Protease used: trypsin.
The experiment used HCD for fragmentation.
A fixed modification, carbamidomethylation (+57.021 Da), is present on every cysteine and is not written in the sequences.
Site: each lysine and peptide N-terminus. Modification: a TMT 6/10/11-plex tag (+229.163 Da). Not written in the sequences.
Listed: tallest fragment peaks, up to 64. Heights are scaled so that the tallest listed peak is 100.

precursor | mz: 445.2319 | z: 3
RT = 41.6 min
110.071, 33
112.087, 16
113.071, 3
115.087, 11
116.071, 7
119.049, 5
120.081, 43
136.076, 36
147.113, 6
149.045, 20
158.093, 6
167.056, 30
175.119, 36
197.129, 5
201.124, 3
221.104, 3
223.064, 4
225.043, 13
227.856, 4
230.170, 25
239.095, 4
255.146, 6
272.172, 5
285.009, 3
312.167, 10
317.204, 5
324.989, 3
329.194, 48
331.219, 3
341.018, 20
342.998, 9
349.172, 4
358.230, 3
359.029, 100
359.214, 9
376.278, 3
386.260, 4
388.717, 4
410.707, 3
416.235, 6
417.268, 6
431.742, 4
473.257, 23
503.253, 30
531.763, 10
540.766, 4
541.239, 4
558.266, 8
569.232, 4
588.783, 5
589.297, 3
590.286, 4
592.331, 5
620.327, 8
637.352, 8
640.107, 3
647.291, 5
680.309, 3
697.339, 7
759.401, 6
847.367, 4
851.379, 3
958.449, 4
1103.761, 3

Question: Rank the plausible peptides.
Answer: EGGFRNDGPR
ID confidence: very high, 99%

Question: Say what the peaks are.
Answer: 175.119 = y1; 272.172 = y2; 329.194 = y3; 558.266 = y5; 359.214 = b1; 416.235 = b2; 473.257 = b3; 620.327 = b4; 388.717 = b5(2+); 503.253 = b7(2+); 531.763 = b8(2+); 158.093 = y1-NH3; 255.146 = y2-NH3; 312.167 = y3-NH3; 541.239 = y5-NH3; 697.339 = y6-NH3; 349.172 = y6-NH3(2+); 958.449 = y9-NH3; 759.401 = b5-NH3; 331.219 = a1; 592.331 = a4; 112.087 = R-NH3 immonium; 120.081 = F immonium; 230.170 = tag ion

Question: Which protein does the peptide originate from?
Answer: FI06040p (CG11844-RB, B5RIY3), residues 351 to 360; the same sequence is also encoded elsewhere (other genes: 3).

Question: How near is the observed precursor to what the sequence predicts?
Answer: +0.1 ppm, based on a calculated m/z of 445.2319.

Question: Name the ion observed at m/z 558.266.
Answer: The peak at m/z 558.266 is the ion y5, which here means the last 5 residues (NDGPR), charge 1+.

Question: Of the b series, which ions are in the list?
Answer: b1, b2, b3, b4, b5, b7 and b8.